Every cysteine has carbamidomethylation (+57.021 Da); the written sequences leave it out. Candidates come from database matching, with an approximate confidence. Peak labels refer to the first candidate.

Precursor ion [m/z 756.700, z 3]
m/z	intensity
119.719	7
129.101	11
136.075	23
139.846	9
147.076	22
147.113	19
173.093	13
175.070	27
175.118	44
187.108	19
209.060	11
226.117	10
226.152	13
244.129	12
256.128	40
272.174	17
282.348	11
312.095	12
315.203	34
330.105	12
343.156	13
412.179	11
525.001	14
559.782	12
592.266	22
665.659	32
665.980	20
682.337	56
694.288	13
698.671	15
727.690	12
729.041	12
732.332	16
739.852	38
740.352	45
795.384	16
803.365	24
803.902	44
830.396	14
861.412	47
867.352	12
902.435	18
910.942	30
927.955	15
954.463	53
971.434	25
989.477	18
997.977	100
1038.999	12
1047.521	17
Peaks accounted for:
175.118  y1 +R
272.174  y2 +P
559.782  y9++
682.337  y12++ +ASS
739.852  y13++ +D
803.902  y14++ +K
861.412  y15++ +D
910.942  y16++ +V
954.463  y17++ +S
997.977  y18++ +S
665.659  y18+++
1047.521  y19++ +V
727.690  y20+++ +S
175.070  b2 +SS
795.384  y14-NH3++
902.435  y16-NH3++
989.477  y18-NH3++
1038.999  y19-NH3++
256.128  b3-H2O
343.156  b4-H2O
147.076  a2
187.108  int(SV)
244.129  int(DK)
136.075  Imm-Y
740.352  y13++ iso1
Candidates, best first:
- SSVSSVDKDASSSPSQYQRPR (prob. 0.99)
PTMs: none
Monoisotopic mass: 2267.0778 Da
Explained intensity: 67%
Bond coverage: 12 of 20
Precursor neutral mass: 2267.078 Da

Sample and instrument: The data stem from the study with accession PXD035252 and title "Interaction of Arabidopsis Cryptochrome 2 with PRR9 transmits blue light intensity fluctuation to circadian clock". Sample organism: Arabidopsis thaliana. Experimental condition: genotype: PRR9:PRR9-GFP transgenic; material: seedlings; treatment: blue light 40 µmol m-2 s-1; time: 5 h blue light from ZT0 (ZT5); medium: MS medium with 3% sucrose; extract: GFP-Trap immunoprecipitation of PRR9-GFP, on-bead trypsin digest. The protein sample was treated with trypsin for digestion. Acquisition: HCD on Orbitrap Fusion Lumos.